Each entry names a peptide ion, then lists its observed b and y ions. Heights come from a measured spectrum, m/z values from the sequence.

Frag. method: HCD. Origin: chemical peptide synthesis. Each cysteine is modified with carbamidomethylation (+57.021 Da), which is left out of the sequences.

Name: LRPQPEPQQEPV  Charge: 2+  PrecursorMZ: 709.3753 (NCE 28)
(1203.612,89) b10
(1148.558,9) y10
(1074.569,18) b9
(946.510,15) b8
(923.447,5) y8
(818.452,1) b7
(721.399,35) b6
(697.352,10) y6
(650.836,3) b11^2
(602.309,21) b10^2
(592.357,1) b5
(537.788,11) b9^2
(495.304,13) b4
(473.759,3) b8^2
(472.240,1) y4
(344.182,4) y3
(270.192,16) b2
(215.139,100) y2
(118.086,3) y1

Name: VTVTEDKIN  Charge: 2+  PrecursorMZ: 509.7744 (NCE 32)
(919.473,27) y8
(818.425,53) y7
(719.357,100) y6
(618.309,33) y5
(489.267,39) y4
(374.240,11) y3
(201.123,100) b2
(133.061,39) y1

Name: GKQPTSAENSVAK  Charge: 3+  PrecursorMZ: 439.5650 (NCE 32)
(906.453,10) y9
(805.405,71) y8
(718.373,54) y7
(670.352,9) b7
(647.336,96) y6
(599.315,10) b6
(518.293,95) y5
(404.250,43) y4
(317.218,29) y3
(314.182,50) b3
(256.645,12) b5^2
(218.150,100) y2
(186.124,51) b2
(159.113,6) y3^2
(147.113,41) y1

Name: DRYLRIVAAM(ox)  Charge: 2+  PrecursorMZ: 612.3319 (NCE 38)
(1058.611,3) b9
(952.528,5) y8
(789.465,2) y7
(554.818,47) y9^2
(548.283,4) b4
(529.809,22) b9^2
(520.280,2) y5
(494.290,14) b8^2
(458.772,8) b7^2
(435.199,2) b3
(409.238,2) b6^2
(407.196,4) y4
(395.236,20) y7^2
(352.696,15) b5^2
(338.694,4) y6^2
(308.127,7) y3
(272.135,13) b2
(237.090,17) y2
(166.053,100) y1

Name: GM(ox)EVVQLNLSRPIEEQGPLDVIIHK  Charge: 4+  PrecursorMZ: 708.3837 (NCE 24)
(1243.646,3) b11
(1199.676,4) y21^2
(1150.142,8) y20^2
(1119.652,3) y10
(1111.560,3) b20^2
(1086.113,32) y19^2
(1029.571,30) y18^2
(991.594,27) y9
(972.549,12) y17^2
(948.978,7) b17^2
(934.572,23) y8
(920.467,4) b16^2
(916.007,19) y16^2
(895.474,3) b24^3
(887.429,3) b8
(876.157,78) y23^3
(872.491,7) y15^2
(856.438,4) b15^2
(837.519,5) y7
(833.143,40) y22^3
(800.120,100) y21^3
(794.441,36) y14^2
(791.917,4) b14^2
(773.386,5) b7
(767.097,51) y20^3
(724.411,30) y19^3
(689.372,3) y12^2
(686.716,19) y18^3
(660.302,8) b6
(648.702,4) y17^3
(624.851,5) y11^2
(622.327,4) b11^2
(611.007,7) y16^3
(609.408,10) y5
(581.997,3) y15^3
(560.330,5) y10^2
(532.244,15) b5
(510.340,7) y4
(496.300,29) y9^2
(467.790,36) y8^2
(433.175,48) b4
(397.256,7) y3
(334.107,60) b3
(284.172,12) y2
(242.150,3) y6^3
(205.064,81) b2
(147.113,8) y1

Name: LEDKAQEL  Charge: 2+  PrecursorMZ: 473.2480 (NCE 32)
(832.405,62) y7
(814.394,37) b7
(703.362,87) y6
(685.352,25) b6
(588.335,16) y5
(557.293,16) b5
(486.256,7) b4
(460.240,7) y4
(389.203,10) y3
(358.161,11) b3
(261.145,8) y2
(243.134,100) b2
(132.102,56) y1

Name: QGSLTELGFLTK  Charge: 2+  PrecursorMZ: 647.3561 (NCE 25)
(1165.646,14) y11
(1147.599,2) b11
(1108.625,23) y10
(1046.552,2) b10
(1021.593,22) y9
(933.468,2) b9
(908.509,100) y8
(807.461,84) y7
(786.399,2) b8
(729.378,3) b7
(678.419,67) y6
(616.294,3) b6
(583.327,1) y11^2
(565.334,84) y5
(554.816,2) y10^2
(511.300,4) y9^2
(508.313,15) y4
(487.251,4) b5
(454.758,7) y8^2
(386.203,8) b4
(361.245,25) y3
(273.119,21) b3
(248.160,33) y2
(186.087,25) b2
(147.113,17) y1

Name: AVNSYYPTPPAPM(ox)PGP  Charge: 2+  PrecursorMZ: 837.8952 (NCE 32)
(1161.557,3) b11
(1140.539,6) y11
(977.476,15) y10
(795.367,2) b7
(779.376,63) y8
(698.314,6) b6
(682.323,5) y7
(535.251,6) b5
(514.233,20) y5
(417.180,2) y4
(372.188,8) b4
(285.156,6) b3
(270.145,100) y3
(173.092,24) y2
(171.113,5) b2
(116.071,15) y1

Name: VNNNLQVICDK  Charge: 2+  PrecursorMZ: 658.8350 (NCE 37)
(1217.594,3) y10
(1103.551,11) y9
(989.508,10) y8
(875.466,20) y7
(762.381,27) y6
(683.347,2) b6
(634.323,43) y5
(555.289,6) b5
(552.279,5) y9^2
(535.254,74) y4
(442.204,6) b4
(438.236,3) y7^2
(422.170,100) y3
(328.162,9) b3
(262.140,29) y2
(214.119,32) b2
(147.113,14) y1

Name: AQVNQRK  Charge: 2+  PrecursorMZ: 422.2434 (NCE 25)
(772.442,2) y6
(697.374,3) b6
(644.384,100) y5
(545.315,46) y4
(431.272,6) y3
(386.725,21) y6^2
(322.696,17) y5^2
(303.214,3) y2
(299.171,6) b3
(200.103,65) b2
(147.113,7) y1